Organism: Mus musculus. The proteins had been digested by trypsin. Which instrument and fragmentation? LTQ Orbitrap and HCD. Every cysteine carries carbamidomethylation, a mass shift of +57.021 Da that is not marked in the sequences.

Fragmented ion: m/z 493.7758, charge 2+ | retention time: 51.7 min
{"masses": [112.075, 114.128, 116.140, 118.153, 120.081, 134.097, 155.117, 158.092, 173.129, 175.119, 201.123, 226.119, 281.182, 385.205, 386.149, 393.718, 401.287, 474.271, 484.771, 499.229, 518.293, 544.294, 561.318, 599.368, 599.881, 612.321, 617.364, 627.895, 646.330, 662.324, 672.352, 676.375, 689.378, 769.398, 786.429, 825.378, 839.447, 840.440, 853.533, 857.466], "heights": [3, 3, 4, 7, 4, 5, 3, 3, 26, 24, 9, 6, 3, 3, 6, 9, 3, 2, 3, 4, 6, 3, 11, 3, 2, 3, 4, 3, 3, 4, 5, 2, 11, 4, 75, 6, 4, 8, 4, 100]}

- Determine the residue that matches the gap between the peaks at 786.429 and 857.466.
  The interval measures 71.037 and matches alanine (A), residue mass 71.037.

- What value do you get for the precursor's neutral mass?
  Neutral mass = 2 × (m/z − 1.00728) = 985.537 Da.

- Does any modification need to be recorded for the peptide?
  Yes, record dimethylation on the N-terminus.

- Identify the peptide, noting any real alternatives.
  1. [+28.0313]-TAPQCLLR [0.90]

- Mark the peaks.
  857.466 (y7) | 786.429 (y6) | 173.129 (a2) | 175.119 (y1) | 561.318 (y4) | 689.378 (y5) | 393.718 (y6^2) | 201.123 (b2) | 840.440 (y7-NH3) | 386.149 (internal PQC) | 226.119 (internal PQ) | 672.352 (y5-NH3) | 769.398 (y6-NH3) | 158.092 (y1-NH3) | 612.321 (internal PQCLL) | 401.287 (y3) | 385.205 (y6-NH3^2) | 484.771 (parent-H2O^2) | 544.294 (y4-NH3)

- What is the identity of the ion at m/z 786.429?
  The signal at m/z 786.429 corresponds to y6, namely the last 6 residues (PQCLLR), charge 1+.

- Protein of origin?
  Ubiquitin-conjugating enzyme E2 Z (Ube2z, Q3UE37), residues 98 to 105.